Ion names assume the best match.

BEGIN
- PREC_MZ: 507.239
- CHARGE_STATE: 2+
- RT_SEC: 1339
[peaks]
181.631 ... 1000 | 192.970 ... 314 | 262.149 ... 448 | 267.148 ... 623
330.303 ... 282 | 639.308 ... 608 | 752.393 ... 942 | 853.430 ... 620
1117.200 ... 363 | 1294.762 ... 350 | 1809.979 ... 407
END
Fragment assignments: 262.149 (y2) | 639.308 (y5) | 752.393 (y6) | 853.430 (y7)
First choice: C(+57.02)TLTFESR - almost certain
Molecular formula: C42H68N12O15S; Calculated mass: 1012.4648 Da; Share of listed intensity explained: 44%; Cleavages seen: 4 of 7; Protein: Vacuolar membrane protease (PFF1, P38244); Organism: Saccharomyces cerevisiae

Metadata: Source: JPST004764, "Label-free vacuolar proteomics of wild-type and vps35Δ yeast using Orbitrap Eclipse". Taxon: Saccharomyces cerevisiae. Sample conditions: strain: BY4741; material: isolated vacuoles; genotype: wild type; time: stationary phase. Proteolysis: trypsin. Mass spectrometer: Orbitrap Eclipse. Fragmentation method: HCD.